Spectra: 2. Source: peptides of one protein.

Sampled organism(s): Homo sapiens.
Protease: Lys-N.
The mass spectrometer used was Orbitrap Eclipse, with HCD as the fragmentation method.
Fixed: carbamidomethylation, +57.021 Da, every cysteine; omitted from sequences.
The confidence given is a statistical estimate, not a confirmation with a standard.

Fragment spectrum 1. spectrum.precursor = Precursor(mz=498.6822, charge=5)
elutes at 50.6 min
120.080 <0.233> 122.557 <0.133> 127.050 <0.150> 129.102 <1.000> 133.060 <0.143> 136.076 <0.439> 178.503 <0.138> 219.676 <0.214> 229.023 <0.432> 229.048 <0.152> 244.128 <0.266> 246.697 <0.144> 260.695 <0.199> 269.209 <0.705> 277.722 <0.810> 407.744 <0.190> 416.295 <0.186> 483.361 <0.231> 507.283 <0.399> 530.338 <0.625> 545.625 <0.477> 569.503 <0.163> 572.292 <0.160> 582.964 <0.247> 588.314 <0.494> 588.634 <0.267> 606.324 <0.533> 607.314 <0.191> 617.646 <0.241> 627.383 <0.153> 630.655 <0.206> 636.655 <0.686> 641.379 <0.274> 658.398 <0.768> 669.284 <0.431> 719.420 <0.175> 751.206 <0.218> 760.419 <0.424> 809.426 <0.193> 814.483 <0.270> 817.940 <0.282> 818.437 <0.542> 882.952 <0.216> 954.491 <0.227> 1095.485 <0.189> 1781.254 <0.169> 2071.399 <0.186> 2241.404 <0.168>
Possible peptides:
  KKLLVGSEDYGRDLTGVQNLRK, 99%
Peaks accounted for: 129.102 [b_2++]; 136.076 [immonium Y]; 244.128 [internal VGS]; 407.744 [y_7++]; 416.295 [y_3]; 483.361 [b_4]; 507.283 [y_13+++]; 530.338 [y_4]; 545.625 [y_14+++]; 588.634 [y_15+++]; 617.646 [y_16+++]; 636.655 [y_17+++]; 641.379 [y_5-NH3]; 658.398 [y_5]; 760.419 [y_13++]; 809.426 [y_14-NH3++]; 814.483 [y_7]; 817.940 [y_14++]; 818.437 [y_14++ isotope]; 954.491 [y_17++]

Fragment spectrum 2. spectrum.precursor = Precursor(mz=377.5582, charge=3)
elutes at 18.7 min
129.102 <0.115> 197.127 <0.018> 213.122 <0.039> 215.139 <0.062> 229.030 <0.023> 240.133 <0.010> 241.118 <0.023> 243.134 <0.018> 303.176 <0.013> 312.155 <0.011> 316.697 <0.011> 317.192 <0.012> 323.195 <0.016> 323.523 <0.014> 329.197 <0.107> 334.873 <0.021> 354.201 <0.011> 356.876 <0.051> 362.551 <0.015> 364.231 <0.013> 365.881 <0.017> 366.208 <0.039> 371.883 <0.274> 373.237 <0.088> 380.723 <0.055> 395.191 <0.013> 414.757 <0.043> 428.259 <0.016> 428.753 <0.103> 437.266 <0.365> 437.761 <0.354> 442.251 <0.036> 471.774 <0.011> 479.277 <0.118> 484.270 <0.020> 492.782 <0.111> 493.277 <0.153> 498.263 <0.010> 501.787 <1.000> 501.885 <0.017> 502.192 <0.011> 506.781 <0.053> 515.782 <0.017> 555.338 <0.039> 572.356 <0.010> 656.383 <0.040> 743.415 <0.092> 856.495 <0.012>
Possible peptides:
  KELSTLRRQ, 99%
Peaks accounted for: 197.127 [internal TL-H2O]; 215.139 [internal TL]; 240.133 [b_2-H2O]; 241.118 [b_2-NH3]; 243.134 [internal EL]; 303.176 [y_2]; 354.201 [b_3-NH3]; 371.883 [prec-NH3+++]; 380.723 [y_6++]; 428.259 [y_7-H2O++]; 428.753 [y_7-NH3++]; 437.266 [y_7++]; 442.251 [y_3-NH3]; 492.782 [y_8-H2O++]; 493.277 [y_8-NH3++]; 501.787 [y_8++]; 555.338 [y_4-NH3]; 572.356 [y_4]; 656.383 [y_5-NH3]; 743.415 [y_6-NH3]; 856.495 [y_7-NH3]

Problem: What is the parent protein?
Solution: Spectrin alpha chain, non-erythrocytic 1 (SPTAN1, Q13813).